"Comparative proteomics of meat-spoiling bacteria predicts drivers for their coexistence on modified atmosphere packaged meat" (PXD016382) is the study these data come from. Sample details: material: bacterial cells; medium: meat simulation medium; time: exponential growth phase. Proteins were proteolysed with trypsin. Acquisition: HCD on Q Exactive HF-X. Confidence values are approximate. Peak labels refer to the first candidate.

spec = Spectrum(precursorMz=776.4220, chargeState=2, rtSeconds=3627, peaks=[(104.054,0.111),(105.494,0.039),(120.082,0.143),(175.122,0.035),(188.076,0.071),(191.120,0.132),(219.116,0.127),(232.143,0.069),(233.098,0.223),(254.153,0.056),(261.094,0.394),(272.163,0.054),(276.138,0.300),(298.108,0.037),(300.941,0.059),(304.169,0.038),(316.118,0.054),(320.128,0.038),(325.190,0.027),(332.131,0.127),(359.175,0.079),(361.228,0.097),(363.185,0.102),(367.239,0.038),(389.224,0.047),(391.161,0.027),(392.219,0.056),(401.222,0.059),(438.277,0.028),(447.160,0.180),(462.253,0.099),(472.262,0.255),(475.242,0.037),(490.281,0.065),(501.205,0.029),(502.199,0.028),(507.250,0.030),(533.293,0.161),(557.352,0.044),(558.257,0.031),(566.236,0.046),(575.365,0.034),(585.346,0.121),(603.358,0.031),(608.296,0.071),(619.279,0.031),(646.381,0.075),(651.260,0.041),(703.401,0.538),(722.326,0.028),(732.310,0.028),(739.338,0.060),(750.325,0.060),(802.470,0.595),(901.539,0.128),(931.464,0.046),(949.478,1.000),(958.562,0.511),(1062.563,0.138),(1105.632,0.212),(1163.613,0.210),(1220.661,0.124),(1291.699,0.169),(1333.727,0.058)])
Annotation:
y9: 949.478
b3: 276.138
b5-H2O: 472.262
y11: 1163.613
imm. F: 120.082
y10: 1062.563
a2: 191.120
b2: 219.116
b6-H2O: 585.346
imm. M: 104.054
a4: 361.228
y6: 608.296
y7: 739.338
y13: 1333.727
y4: 392.219
internal GLT-H2O: 254.153
internal GLT: 272.163
b4: 389.224
y9-H2O: 931.464
y9^2: 475.242
a6: 575.365
b6: 603.358
y5: 507.250
ID: AFGLTIPLMTDSTGK
Posterior probability: 0.99
Lower-ranked matches: none
Elemental formula: C69H114N16O22S
Calculated monoisotopic mass: 1550.8014 Da
Error: +18.0 ppm
Matched intensity: 40%
Backbone bonds with an ion: 9 of 14
Stretches of unproven order: A1-F2, P7-L8, S12-K15
Probably mixed in: MEADFGVVGLAVMGR [z=2] - y1 175.122, y2 232.143, b2 261.094, b3 332.131, y3 363.185, b4 447.160, y4 462.253, y5 533.293, y6 646.381, y7 703.401, b7 750.325, y8 802.470, y9 901.539, y10 958.562, y11 1105.632, y12 1220.661, y13 1291.699